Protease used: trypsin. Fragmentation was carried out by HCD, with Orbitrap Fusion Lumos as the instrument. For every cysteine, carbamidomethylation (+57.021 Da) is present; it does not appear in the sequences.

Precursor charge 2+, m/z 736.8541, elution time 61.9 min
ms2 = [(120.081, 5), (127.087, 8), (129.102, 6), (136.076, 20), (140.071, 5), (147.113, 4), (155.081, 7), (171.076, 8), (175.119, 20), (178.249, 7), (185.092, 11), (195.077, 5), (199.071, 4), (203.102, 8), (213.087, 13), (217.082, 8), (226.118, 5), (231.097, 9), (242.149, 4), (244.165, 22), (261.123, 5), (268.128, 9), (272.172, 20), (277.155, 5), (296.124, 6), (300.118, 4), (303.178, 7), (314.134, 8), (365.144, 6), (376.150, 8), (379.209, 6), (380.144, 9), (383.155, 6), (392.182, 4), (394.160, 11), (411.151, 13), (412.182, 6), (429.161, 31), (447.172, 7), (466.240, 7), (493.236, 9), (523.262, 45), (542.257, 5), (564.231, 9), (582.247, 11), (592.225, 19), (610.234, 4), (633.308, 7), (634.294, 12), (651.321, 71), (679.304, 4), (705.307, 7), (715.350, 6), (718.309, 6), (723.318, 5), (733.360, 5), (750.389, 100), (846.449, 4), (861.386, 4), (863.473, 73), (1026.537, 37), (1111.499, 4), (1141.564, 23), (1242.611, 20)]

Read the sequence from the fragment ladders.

A precursor at m/z 736.8541 with charge 2+ means a neutral mass of 1471.694 Da.

Starting from water plus a proton (19.018), the y series reads from the C-terminus:
y1 175.119: +156.101 = R
y2 303.178: +128.059 = Q
y3 466.240: +163.062 = Y
y4 523.262: +57.022 = G
y5 651.321: +128.059 = Q
y6 750.389: +99.068 = V
y7 863.473: +113.084 = L/I
y8 1026.537: +163.064 = Y
y9 1141.564: +115.027 = D
y10 1242.611: +101.047 = T
MH+ exceeds the last y ion by 230.09, corresponding to a gap (could be E + T, or M + V, in either order)

The b ladder begins at 1.007 (a proton) and is read from the N-terminus:
b2 231.097: +230.090 = a gap (could be E + T, or M + V, in either order)
b4 447.172: +216.075 = a gap (could be D + T, or E + S, in either order)
b5 610.234: +163.062 = Y
b6 723.318: +113.084 = L/I

Reading, N- to C-terminus: <gap 230.090>TDYLVQGYQR (unresolved stretches are given as masses). Each L may be isoleucine.

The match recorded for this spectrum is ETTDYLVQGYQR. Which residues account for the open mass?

Gap 230.090 -> ET (230.090)
Whole peptide: calculated 1471.694 Da, measured 1471.694.

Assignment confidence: near certain
Assignments: 136.076 (Y immonium) | 175.119 (y1+) | 199.071 (internal TD-H2O) | 203.102 (a2+) | 213.087 (b2-H2O+) | 217.082 (internal TD) | 231.097 (b2+) | 277.155 (internal YL) | 303.178 (y2+) | 314.134 (b3-H2O+) | 380.144 (internal TDY) | 392.182 (internal DYL) | 429.161 (b4-H2O+) | 447.172 (b4+) | 466.240 (y3+) | 523.262 (y4+) | 592.225 (b5-H2O+) | 610.234 (b5+) | 634.294 (y5-NH3+) | 651.321 (y5+) | 705.307 (b6-H2O+) | 723.318 (b6+) | 733.360 (y6-NH3+) | 750.389 (y6+) | 846.449 (y7-NH3+) | 863.473 (y7+) | 1026.537 (y8+) | 1141.564 (y9+) | 1242.611 (y10+)